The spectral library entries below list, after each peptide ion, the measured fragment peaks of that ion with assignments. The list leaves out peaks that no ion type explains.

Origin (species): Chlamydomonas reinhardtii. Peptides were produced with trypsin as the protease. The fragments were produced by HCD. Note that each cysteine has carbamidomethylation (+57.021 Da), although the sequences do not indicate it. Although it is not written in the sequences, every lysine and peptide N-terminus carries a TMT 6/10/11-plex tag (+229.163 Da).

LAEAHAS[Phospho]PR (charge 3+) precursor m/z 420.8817
110.071 100 Imm-H
112.087 18 Imm-R-17
158.092 8 y(1)-17
175.118 42 y(1)
209.103 9 internal AH
230.169 33 whole tag
255.144 8 y(2)-17
272.170 51 y(2)
275.147 8 y(5)-98^2+
343.252 16 b(1)
376.217 11 b(5)^2+
412.228 45 y(4)-98
414.289 24 b(2)
446.245 9 b(7)-98^2+
515.337 12 a(3)
543.332 62 b(3)
586.373 11 a(4)
614.368 54 b(4)
Confidence in the match: 99%

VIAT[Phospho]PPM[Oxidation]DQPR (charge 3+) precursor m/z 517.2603
175.118 19 y(1)
230.169 44 whole tag
255.144 17 y(2)-17
272.170 19 y(2)
301.242 24 a(1)
329.237 72 b(1)
382.218 6 y(3)-18
383.202 5 y(3)-17
400.228 41 y(3)
414.325 11 a(2)
442.320 100 b(2)
485.362 8 a(3)
513.357 55 b(3)
515.254 14 y(4)
596.394 44 b(4)-98
598.292 20 y(5)-64
662.287 8 y(5)
695.344 98 y(6)-64
759.342 19 y(6)
Confidence in the match: 99%

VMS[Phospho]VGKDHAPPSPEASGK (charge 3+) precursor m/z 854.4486
110.071 18 Imm-H
230.169 100 whole tag
282.143 6 internal PPS
298.138 10 internal PEA
329.238 6 b(1)
376.274 27 y(1)
409.233 11 y(6)^2+
433.296 11 y(2)
520.328 7 y(3)
549.801 27 y(9)^2+
579.339 20 b(7)-98^2+
591.364 14 y(4)
647.867 25 b(8)-98^2+
683.386 14 b(9)-98^2+
817.458 23 y(6)
904.491 6 y(7)
1001.544 11 y(8)
1098.597 40 y(9)
Confidence in the match: 99%

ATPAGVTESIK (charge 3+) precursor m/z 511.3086
203.102 10 internal TE-28
230.169 47 whole tag
231.096 6 internal TE
273.212 4 a(1)
301.206 17 b(1)
374.256 4 a(2)
376.274 89 y(1)
384.244 3 b(2)-18
402.253 43 b(2)
489.358 32 y(2)
570.342 28 b(4)
576.389 41 y(3)
627.364 100 b(5)
687.419 9 y(4)-18
698.438 13 a(6)
705.433 13 y(4)
726.428 19 b(6)
806.480 12 y(5)
809.464 4 b(7)-18
Confidence in the match: 99%